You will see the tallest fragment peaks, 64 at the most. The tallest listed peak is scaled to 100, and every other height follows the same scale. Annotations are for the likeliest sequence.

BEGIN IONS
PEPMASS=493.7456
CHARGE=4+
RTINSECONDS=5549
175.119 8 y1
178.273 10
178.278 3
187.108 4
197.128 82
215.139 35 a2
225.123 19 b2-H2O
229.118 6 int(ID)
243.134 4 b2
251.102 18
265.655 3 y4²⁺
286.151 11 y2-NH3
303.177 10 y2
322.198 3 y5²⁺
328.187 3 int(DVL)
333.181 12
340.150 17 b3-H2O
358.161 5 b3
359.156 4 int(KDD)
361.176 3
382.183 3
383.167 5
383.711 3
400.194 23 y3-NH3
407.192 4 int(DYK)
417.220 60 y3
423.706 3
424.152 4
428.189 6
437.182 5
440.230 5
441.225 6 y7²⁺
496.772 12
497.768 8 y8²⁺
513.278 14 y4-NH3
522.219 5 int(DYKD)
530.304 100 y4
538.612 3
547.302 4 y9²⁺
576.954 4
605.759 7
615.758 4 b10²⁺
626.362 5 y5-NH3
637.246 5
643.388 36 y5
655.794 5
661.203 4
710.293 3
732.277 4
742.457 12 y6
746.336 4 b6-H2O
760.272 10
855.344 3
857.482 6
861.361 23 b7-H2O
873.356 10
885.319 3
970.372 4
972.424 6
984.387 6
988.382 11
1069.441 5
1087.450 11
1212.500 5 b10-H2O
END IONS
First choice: EIDYKDDVLDVILNQR, carrying an aluminium ion in place of three protons (+23.958 Da) at an undetermined site
How sure: high, 90%
Protein: DNA replication licensing factor MCM7 (MCM7, P38132)
Position in protein: 131-146
Organism: Saccharomyces cerevisiae

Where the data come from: The biological material was derived from Saccharomyces cerevisiae. The sample: run type: fraction series; material: purified MCM2-7 double hexamer-Sld3/Sld7 protein complex; treatment: BS3 crosslinking; dose: 5 mM BS3; extract: tryptic peptides, size exclusion enriched crosslinked peptides; fraction: SEC fraction 9. Digestion was done with trypsin. The measurements were made on Orbitrap Fusion Lumos.